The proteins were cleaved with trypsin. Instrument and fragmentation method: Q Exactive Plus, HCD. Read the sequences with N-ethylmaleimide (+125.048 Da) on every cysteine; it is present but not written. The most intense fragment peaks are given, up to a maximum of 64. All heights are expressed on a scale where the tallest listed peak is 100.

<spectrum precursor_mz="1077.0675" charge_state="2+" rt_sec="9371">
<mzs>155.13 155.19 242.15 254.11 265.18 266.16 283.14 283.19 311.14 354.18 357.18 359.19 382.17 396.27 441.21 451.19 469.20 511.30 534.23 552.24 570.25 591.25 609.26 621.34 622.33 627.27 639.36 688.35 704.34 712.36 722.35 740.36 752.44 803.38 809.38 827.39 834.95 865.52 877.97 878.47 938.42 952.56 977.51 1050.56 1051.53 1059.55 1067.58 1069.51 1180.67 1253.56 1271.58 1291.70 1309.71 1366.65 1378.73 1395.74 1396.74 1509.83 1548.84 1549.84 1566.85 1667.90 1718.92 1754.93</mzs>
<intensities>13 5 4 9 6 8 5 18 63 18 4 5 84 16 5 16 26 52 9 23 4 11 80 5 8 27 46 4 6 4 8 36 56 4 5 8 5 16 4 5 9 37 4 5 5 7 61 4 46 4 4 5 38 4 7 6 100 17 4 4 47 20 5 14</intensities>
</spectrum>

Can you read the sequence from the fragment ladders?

In neutral form, the 2+ precursor at m/z 1077.0675 has a mass of 2152.120 Da.

The y ions, taken from the C-terminus, build up from water plus a proton (19.018):
y1 155.13: +136.11 = K(+8.01)
y2 283.19: +128.06 = Q
y3 396.27: +113.08 = L/I
y4 511.30: +115.03 = D
y5 639.36: +128.06 = Q
y6 752.44: +113.08 = L/I
y7 865.52: +113.08 = L/I
y8 952.56: +87.04 = S
y9 1067.58: +115.02 = D
y10 1180.67: +113.09 = L/I
y11 1309.71: +129.04 = E
y12 1396.74: +87.03 = S
y13 1509.83: +113.09 = L/I
y14 1566.85: +57.02 = G
y15 1667.90: +101.05 = T
y16 1754.93: +87.03 = S
From the final y ion to the whole peptide (MH+): 398.20 = unidentified residues

What the steps support is {398.20}STGLSELDSLLQDLQK(+8); they leave the rest open. L stands for leucine or isoleucine, which have the same mass.

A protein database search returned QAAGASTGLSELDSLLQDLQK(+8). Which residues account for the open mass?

Gap 398.20 -> QAAGA (398.191)
Calculated mass 2152.110 Da; observed 2152.120 Da.

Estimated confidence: secure, 99%
Assignments: 155.13: y1, 242.15: LQ internal, 254.11: b3-NH3, 265.18: y2-H2O, 266.16: y2-NH3, 283.19: y2, 311.14: b4-NH3, 357.18: LQD internal, 359.19: STGL internal, 382.17: b5-NH3, 396.27: y3, 469.20: b6-NH3, 511.30: y4, 570.25: b7-NH3, 621.34: y5-H2O, 622.33: y5-NH3, 627.27: b8-NH3, 639.36: y5, 740.36: b9-NH3, 752.44: y6, 827.39: b10-NH3, 865.52: y7, 877.97: y16 2+, 878.47: y16 2+ 13C, 952.56: y8, 977.51: y19 2+, 1050.56: y9-NH3, 1067.58: y9, 1069.51: b12-NH3, 1180.67: y10, 1271.58: b14-NH3, 1291.70: y11-H2O, 1309.71: y11, 1378.73: y12-H2O, 1396.74: y12, 1509.83: y13, 1548.84: y14-H2O, 1549.84: y14-H2O 13C, 1566.85: y14, 1667.90: y15, 1754.93: y16